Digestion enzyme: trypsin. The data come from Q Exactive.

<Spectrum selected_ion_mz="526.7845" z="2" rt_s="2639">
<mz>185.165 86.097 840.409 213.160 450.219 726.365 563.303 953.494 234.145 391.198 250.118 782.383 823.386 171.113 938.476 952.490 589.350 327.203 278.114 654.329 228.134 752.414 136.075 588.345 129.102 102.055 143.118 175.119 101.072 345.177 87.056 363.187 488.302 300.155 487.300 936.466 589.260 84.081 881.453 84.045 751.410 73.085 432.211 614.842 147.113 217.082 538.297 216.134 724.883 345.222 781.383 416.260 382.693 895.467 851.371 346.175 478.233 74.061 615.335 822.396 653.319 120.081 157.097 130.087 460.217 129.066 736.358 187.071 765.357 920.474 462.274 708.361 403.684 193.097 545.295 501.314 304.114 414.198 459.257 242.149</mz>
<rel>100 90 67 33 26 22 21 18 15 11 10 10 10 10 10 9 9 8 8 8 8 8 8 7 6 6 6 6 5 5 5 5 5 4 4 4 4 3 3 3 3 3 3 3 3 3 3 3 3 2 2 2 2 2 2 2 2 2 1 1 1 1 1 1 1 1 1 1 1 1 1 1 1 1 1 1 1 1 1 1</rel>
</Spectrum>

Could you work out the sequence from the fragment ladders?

Converting the precursor at m/z 526.7845 (2+) to neutral mass gives 1051.554 Da.

y-ion series, C-terminus onward, starting at 19.018 (water plus a proton):
y1 147.113: +128.095 = K
y2 234.145: +87.032 = S
y3 363.187: +129.042 = E
y4 450.219: +87.032 = S
y5 563.303: +113.084 = L/I
y6 726.365: +163.062 = Y
y7 840.409: +114.044 = N
y8 953.494: +113.085 = L/I
Difference between MH+ and the last y ion: 99.07 = V

Take a proton (1.007) as the start and read the b series from the N-terminus:
b2 213.160: +212.153 = tentatively L/I + V, order unknown
b3 327.203: +114.043 = N

Peptide matched to the spectrum: VLNYLSESK, computed mass 1051.555 Da. Note that the steps do not separate L from I.

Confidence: 99%
Annotation:
mz,ion
147.113,y1 +K
234.145,y2 +S
363.187,y3 +E
450.219,y4 +S
563.303,y5 +L
726.365,y6 +Y
840.409,y7 +N
953.494,y8 +L
213.160,b2 +VL
327.203,b3 +N
129.102,y1-H2O
130.087,y1-NH3
216.134,y2-H2O
345.177,y3-H2O
432.211,y4-H2O
545.295,y5-H2O
708.361,y6-H2O
822.396,y7-H2O
823.386,y7-NH3
936.466,y8-NH3
185.165,a2
217.082,int SE
228.134,int LN
250.118,int NY-CO
278.114,int NY
304.114,int SES
391.198,int LNY
478.233,int NYLS
84.045,imm E-H2O
84.081,imm K-NH3
86.097,imm L/I
87.056,imm N
102.055,imm E
136.075,imm Y
Likely also present: LGEYTAAGLR (2+, m/z 525.78): b2 171.113, y1 175.119, b3 300.155, y3 345.222, y4 416.260, y5 487.300, y6 588.345, y7 751.410